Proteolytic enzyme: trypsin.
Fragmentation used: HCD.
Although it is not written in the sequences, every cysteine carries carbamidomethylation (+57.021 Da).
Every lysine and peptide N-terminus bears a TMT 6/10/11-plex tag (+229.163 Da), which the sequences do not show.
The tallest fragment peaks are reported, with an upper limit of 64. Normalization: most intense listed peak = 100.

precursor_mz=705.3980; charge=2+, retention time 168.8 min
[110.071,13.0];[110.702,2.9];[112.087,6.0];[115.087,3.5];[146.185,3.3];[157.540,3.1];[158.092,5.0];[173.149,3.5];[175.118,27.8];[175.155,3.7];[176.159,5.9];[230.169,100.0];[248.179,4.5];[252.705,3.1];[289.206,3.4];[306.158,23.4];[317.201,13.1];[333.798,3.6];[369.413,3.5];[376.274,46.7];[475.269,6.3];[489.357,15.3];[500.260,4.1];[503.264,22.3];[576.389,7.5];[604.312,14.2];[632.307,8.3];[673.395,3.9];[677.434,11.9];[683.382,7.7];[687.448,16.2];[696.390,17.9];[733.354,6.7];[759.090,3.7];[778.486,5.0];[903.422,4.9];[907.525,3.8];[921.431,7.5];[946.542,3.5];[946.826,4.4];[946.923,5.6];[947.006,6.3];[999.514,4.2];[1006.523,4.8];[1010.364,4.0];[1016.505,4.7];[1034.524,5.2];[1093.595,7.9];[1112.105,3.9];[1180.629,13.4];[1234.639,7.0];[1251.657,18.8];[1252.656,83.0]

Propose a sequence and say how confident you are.
  SGEETTSLK [99%]

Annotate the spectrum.
y1 (376.27), y2 (489.36), y3 (576.39), y4 (677.43), y5 (778.49), y6 (907.53), y8 (1093.60), b1 (317.20), b3 (503.26), b4 (632.31), b5 (733.35), b7 (921.43), b8 (1034.52), b7-H2O (903.42), b8-H2O (1016.51), a1 (289.21), a3 (475.27), a4 (604.31), a8 (1006.52), parent-H2O²⁺ (696.39), intact tag (230.17)

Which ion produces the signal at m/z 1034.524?
m/z 1034.524 is labelled b8, which refers to the first 8 residues (SGEETTSL), charge 1+.